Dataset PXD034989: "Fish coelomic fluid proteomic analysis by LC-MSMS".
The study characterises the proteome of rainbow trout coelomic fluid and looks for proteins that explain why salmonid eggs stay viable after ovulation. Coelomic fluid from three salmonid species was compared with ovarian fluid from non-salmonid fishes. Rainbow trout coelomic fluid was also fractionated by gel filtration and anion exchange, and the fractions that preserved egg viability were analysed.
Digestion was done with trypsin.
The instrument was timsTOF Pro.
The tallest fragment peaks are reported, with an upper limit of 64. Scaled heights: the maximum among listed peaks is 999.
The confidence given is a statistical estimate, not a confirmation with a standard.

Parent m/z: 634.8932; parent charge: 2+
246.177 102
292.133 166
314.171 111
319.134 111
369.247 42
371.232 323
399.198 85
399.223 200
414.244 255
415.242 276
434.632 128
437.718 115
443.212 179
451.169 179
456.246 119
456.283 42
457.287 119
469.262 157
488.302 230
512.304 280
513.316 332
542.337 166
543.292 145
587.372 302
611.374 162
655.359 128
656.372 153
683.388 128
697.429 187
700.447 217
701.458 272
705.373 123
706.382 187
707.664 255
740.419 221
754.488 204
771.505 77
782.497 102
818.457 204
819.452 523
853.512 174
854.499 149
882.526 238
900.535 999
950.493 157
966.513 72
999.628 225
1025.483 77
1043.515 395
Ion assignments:
246.177: y2 +VK
488.302: y4 +IE
587.372: y5 +V
700.447: y6 +L
771.505: y7 +A
900.535: y8 +E
999.628: y9 +V
369.247: b4
882.526: y8-H2O
314.171: int. EAL
399.223: int. VVEA
Top candidate: GIVVEALVIEVK (99%)
Modifications: none
Monoisotopic mass: 1267.7751 Da
Mass error: -2.6 ppm
Intensity explained: 28%
Bonds covered: 7 of 11
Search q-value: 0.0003
Protein: Zona pellucida sperm-binding protein 4 (A0A673XM29)
Position in protein: 487-498